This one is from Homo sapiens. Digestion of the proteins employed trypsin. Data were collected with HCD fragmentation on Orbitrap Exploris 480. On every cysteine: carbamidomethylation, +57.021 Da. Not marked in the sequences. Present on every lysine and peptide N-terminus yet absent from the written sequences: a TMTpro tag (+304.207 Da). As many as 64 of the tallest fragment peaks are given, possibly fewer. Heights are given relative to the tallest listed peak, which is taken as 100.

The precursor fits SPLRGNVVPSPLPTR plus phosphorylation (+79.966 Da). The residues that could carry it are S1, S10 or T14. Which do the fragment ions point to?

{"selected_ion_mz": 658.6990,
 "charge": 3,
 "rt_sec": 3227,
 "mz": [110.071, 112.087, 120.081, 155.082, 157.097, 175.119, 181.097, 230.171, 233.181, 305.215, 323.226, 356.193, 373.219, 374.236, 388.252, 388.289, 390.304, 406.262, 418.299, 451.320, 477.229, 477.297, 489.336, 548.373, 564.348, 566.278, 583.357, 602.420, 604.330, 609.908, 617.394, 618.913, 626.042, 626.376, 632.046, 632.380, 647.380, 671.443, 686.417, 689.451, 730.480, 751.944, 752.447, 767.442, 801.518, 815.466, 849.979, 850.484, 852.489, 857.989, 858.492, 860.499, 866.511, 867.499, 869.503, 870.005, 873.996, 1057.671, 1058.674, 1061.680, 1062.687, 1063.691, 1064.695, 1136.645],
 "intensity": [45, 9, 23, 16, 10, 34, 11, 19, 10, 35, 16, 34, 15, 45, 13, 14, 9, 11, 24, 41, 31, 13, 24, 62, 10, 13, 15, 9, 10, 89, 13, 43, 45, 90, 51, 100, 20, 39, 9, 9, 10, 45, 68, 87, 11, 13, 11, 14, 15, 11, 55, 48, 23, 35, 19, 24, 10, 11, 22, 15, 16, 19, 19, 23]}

Supporting ion data: y14^2 at 751.944, y7 at 767.442 and y8 at 866.511. Fit: S1, not S10. The observation of y14^2 at 751.944, y7 at 767.442 and y8 at 866.511 is consistent with S1 and inconsistent with T14. S[Phospho]PLRGNVVPSPLPTR, modified at S1.

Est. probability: 0.99
Annotation: 626.376 is p-H3PO4^3 iso1, 767.442 is y7, 752.447 is b12-H3PO4^2, 626.042 is p-H3PO4^3, 751.944 is y14^2, 305.215 is tag ion, 356.193 is y3-NH3, 175.119 is y1, 866.511 is y8, 1136.645 is y11, 647.380 is b10-H3PO4^2, 373.219 is y3, 583.357 is y5, 604.330 is b8^2, 112.087 is imm(R-NH3)